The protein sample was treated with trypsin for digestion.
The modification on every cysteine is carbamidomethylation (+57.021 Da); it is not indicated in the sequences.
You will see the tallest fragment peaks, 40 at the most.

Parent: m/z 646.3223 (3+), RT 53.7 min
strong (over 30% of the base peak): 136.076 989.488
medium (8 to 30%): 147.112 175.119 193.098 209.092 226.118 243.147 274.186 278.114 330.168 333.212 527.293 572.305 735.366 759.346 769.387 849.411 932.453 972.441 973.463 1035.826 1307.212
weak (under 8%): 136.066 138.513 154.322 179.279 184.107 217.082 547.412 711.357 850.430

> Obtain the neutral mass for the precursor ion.
1935.945 Da, obtained as 3 × (m/z − 1.00728).

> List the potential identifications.
NKSEIYNVGYNQGHSVK (prob. 99%)

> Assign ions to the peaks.
136.076 Y immonium, 989.488 y9, 769.387 y7, 278.114 int YN, 849.411 b7, 572.305 b5, 735.366 b6, 333.212 y3, 527.293 y5, 243.147 b2, 226.118 b2-NH3, 330.168 int SEI, 972.441 y9-NH3, 147.112 y1, 932.453 y8, 217.082 int SE